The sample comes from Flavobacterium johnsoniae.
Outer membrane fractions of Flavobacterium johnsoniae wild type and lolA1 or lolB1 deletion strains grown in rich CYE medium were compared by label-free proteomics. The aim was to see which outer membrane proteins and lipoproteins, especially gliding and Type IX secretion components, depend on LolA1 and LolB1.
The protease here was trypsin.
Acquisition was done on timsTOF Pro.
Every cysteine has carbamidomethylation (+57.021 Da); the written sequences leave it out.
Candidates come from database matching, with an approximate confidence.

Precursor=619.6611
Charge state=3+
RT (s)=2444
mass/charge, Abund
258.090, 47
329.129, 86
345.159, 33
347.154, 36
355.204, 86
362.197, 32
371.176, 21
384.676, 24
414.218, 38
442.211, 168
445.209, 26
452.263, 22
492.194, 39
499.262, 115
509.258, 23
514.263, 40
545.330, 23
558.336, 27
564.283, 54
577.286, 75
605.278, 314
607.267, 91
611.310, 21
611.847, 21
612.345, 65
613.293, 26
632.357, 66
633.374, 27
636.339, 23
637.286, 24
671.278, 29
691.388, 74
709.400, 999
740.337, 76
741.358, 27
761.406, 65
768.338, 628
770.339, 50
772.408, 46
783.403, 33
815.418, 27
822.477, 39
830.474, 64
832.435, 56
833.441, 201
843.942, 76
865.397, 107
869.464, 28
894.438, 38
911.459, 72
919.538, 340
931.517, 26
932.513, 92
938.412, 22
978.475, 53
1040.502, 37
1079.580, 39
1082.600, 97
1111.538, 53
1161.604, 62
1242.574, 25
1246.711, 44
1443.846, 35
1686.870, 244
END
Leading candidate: GIPCAIYYPIPLHSQK
Assignment confidence: 99%
Mods: only the fixed ones | Chemical formula: C87H133N21O22S | Calculated mass: 1855.9655 Da | Measured neutral mass: 1855.961 Da
Interpreted peaks: 709.400 = y(6), 768.338 = internal PCAIYY, 919.538 = y(8), 605.278 = internal PCAIY, 1686.870 = y(14), 442.211 = internal IPCA, 499.262 = y(4), 1082.600 = y(9), 329.129 = internal PCA, 355.204 = y(6)^2, 843.942 = y(14)^2, 691.388 = y(6)-H2O, 612.345 = y(5), 822.477 = y(7), 345.159 = internal CAI, 371.176 = internal IPC